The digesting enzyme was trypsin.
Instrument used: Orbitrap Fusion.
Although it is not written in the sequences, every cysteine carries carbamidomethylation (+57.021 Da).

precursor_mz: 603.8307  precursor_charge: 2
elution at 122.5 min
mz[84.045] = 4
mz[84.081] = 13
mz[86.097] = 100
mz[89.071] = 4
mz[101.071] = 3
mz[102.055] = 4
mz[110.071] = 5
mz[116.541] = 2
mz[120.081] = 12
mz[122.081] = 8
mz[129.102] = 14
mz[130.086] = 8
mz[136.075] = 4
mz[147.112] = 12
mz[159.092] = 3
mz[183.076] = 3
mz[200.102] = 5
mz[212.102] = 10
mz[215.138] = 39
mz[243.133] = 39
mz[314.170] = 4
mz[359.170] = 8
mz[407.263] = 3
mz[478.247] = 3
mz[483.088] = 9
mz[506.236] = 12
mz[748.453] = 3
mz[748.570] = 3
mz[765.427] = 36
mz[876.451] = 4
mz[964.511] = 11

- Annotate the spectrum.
  147.112 y(1) +K | 407.263 y(3) +FI | 765.427 y(6) +PNF | 243.133 b(2) +IE | 314.170 b(3) +A | 129.102 y(1)-H2O | 130.086 y(1)-NH3 | 876.451 y(7)-NH3 | 215.138 a(2) | 200.102 int(AQ) | 212.102 int(PN) | 359.170 int(PNF) | 506.236 int(PNFF) | 84.045 Imm-E-H2O | 84.081 Imm-K-NH3 | 86.097 Imm-L/I | 101.071 Imm-Q | 102.055 Imm-E | 120.081 Imm-F

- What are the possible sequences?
  IEAQPNFFIK, 0.98

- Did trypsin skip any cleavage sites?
  The peptide contains none.

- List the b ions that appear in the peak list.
  b2 and b3.

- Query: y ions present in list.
  y1, y3 and y6.

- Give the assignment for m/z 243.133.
  At m/z 243.133 the ion is b(2), which denotes the first 2 residues (IE), charge 1+.